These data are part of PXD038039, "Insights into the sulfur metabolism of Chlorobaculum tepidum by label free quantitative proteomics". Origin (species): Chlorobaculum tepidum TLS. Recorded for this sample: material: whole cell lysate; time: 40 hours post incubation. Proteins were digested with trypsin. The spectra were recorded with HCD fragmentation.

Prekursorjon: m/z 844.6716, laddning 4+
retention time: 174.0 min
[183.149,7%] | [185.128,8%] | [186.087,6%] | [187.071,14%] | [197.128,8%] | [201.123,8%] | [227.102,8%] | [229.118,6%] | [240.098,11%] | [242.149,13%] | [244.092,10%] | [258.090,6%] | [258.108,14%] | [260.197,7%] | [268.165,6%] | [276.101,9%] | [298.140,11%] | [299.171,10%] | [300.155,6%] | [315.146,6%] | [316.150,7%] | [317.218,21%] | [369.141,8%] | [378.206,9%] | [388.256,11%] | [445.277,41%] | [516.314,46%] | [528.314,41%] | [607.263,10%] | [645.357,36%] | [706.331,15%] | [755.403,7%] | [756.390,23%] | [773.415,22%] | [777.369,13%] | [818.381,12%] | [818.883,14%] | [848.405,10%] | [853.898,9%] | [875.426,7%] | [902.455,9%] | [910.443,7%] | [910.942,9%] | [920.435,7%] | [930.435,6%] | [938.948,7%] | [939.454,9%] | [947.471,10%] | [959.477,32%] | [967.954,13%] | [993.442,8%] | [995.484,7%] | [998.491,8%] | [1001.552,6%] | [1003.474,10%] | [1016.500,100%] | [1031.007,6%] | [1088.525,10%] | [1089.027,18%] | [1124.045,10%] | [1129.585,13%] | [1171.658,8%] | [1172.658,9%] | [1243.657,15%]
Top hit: GLAPEGWHVATDKEWQALADALGGEQEAGAGLK, probability 99%
Calculated monoisotopic mass: 3374.6531 Da; Matched intensity: 70%; Bonds covered: 17 of 32; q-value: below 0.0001; Taxon: Chlorobaculum tepidum; Precursor neutral mass: 3374.657 Da; Order not fixed by the main ion series: G1-A3, P4-H8, A10-A17, L18-A19, L32-K33
Interpreted peaks:
[183.149,7%] (n/a) | [185.128,8%] (LA internal) | [186.087,6%] (GAG internal) | [187.071,14%] (EG internal) | [197.128,8%] (n/a) | [201.123,8%] (n/a) | [227.102,8%] (PE internal) | [229.118,6%] (n/a) | [240.098,11%] (EQ-H2O internal) | [242.149,13%] (b3) | [244.092,10%] (GGE internal) | [258.090,6%] (n/a) | [258.108,14%] (EQ internal) | [260.197,7%] (y2) | [268.165,6%] (n/a) | [276.101,9%] (n/a) | [298.140,11%] (APE internal) | [299.171,10%] (ALGG internal) | [300.155,6%] (LAD internal) | [315.146,6%] (WQ internal) | [316.150,7%] (n/a) | [317.218,21%] (y3) | [369.141,8%] (n/a) | [378.206,9%] (y8-H2O++) | [388.256,11%] (y4) | [445.277,41%] (y5) | [516.314,46%] (y6) | [528.314,41%] (n/a) | [607.263,10%] (PEGWH internal) | [645.357,36%] (y7) | [706.331,15%] (PEGWHV internal) | [755.403,7%] (y8-H2O) | [756.390,23%] (y8-NH3) | [773.415,22%] (y8) | [777.369,13%] (n/a) | [818.381,12%] (n/a) | [818.883,14%] (n/a) | [848.405,10%] (b8) | [853.898,9%] (n/a) | [875.426,7%] (n/a) | [902.455,9%] (y9) | [910.443,7%] (n/a) | [910.942,9%] (n/a) | [920.435,7%] (n/a) | [930.435,6%] (b17-NH3++) | [938.948,7%] (b17++) | [939.454,9%] (b17++ isotope) | [947.471,10%] (b9) | [959.477,32%] (y10) | [967.954,13%] (n/a) | [993.442,8%] (n/a) | [995.484,7%] (n/a) | [998.491,8%] (y11-H2O) | [1001.552,6%] (n/a) | [1003.474,10%] (n/a) | [1016.500,100%] (y11) | [1031.007,6%] (b19++) | [1088.525,10%] (b20++) | [1089.027,18%] (b20++ isotope) | [1124.045,10%] (b21++) | [1129.585,13%] (y12) | [1171.658,8%] (n/a) | [1172.658,9%] (n/a) | [1243.657,15%] (n/a)